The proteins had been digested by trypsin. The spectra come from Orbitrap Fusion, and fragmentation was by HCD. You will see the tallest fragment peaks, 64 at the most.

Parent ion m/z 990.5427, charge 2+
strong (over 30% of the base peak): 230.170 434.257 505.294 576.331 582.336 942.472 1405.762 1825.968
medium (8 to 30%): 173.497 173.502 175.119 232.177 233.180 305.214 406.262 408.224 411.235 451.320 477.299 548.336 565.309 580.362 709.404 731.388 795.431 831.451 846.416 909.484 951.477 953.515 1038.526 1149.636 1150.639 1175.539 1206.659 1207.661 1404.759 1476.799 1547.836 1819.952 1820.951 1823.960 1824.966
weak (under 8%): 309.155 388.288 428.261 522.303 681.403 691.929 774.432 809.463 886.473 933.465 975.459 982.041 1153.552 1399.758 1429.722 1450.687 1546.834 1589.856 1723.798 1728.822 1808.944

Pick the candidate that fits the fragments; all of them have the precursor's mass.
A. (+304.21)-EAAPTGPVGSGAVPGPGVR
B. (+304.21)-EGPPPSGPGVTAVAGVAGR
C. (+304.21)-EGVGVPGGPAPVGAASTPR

The answer is A. Ion matches (b and y): 15 for A, 3 for B and 3 for C.

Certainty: 99%
Peak annotations:
175.12: y1
305.21: whole tag
309.16: int(PGPG)
406.26: a1
408.22: int(PGPGV)
411.24: y4-NH3
428.26: y4
434.26: b1
477.30: a2
505.29: b2
548.34: a3
565.31: y6-NH3
576.33: b3
582.34: y6
681.40: y7
774.43: b5
809.46: y9
831.45: b6
953.52: y11
1149.64: y13
1206.66: y14
1404.76: y16
1546.83: y18